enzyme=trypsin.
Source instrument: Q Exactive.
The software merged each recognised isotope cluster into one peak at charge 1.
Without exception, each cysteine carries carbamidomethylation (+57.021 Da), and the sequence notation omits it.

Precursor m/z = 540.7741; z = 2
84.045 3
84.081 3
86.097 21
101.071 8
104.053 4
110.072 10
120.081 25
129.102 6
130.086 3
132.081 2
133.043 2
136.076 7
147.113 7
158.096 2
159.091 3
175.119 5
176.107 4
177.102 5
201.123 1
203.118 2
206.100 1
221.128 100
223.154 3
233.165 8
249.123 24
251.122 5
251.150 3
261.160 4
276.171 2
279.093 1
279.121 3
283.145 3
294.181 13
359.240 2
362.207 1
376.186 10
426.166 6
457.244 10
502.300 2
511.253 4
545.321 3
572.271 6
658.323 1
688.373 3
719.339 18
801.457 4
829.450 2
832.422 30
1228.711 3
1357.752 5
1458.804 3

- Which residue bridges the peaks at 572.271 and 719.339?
  A gap of 147.068 fits phenylalanine (F), residue mass 147.068.

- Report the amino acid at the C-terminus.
  Lysine, K.

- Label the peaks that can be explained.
  147.113 [y1 +K]; 294.181 [y2 +F]; 457.244 [y3 +Y]; 572.271 [y4 +D]; 719.339 [y5 +F]; 832.422 [y6 +L]; 249.123 [b2 +TF]; 362.207 [b3 +L]; 129.102 [y1-18]; 130.086 [y1-17]; 276.171 [y2-18]; 221.128 [a2]; 233.165 [int(FL-28)]; 261.160 [int(FL)]; 376.186 [int(LFD)]; 426.166 [int(FDY)]; 84.081 [immonium K-17]; 86.097 [immonium L/I]; 120.081 [immonium F]; 136.076 [immonium Y]

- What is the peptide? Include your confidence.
  TFLFDYFK (near certain, 99%)

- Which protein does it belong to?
  Leukotriene A(4) hydrolase (NEMVEDRAFT_v1g247046, A7SS27), residues 425 to 432; number of other genes with the same peptide: 1.

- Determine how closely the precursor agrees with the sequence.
  +0.8 ppm, based on a calculated m/z of 540.7737.

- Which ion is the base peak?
  m/z 221.128 represents a2, namely the first 2 residues (TF), charge 1+, minus CO.